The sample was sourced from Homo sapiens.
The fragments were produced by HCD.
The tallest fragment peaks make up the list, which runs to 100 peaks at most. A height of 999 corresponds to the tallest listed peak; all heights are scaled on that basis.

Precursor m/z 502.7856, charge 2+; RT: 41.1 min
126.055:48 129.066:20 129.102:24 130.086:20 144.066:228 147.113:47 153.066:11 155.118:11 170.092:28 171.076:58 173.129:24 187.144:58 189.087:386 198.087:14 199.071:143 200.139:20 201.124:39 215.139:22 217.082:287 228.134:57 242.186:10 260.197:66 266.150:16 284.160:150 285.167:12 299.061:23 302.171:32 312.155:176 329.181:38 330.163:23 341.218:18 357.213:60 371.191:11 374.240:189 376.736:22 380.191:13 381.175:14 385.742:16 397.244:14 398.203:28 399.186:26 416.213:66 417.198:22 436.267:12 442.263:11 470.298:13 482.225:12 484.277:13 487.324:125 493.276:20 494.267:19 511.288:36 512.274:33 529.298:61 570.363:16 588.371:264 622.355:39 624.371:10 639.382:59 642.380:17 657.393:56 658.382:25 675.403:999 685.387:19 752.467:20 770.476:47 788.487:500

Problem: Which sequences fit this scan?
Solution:
1) N[Deamidated]TLSTINLK | confident, 99%

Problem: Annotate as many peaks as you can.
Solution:
mz,ion
129.102,y1-18
130.086,y1-17
147.113,y1
173.129,int(LS-28)
187.144,int(TL-28)
189.087,a2
199.071,b2-18
200.139,int(IN-28)
201.124,int(LS)
215.139,int(TL)
217.082,b2
228.134,int(IN)
242.186,y2-18
260.197,y2
302.171,a3
312.155,b3-18
329.181,int(TIN)
330.163,b3
341.218,int(INL)
357.213,y3-17
374.240,y3
385.742,y7-18^2
399.186,b4-18
416.213,int(STIN)
417.198,b4
436.267,y8-18^2
442.263,int(TINL)
470.298,y4-17
487.324,y4
494.267,prec-17^2
570.363,y5-18
588.371,y5
657.393,y6-18
658.382,y6-17
675.403,y6
770.476,y7-18
788.487,y7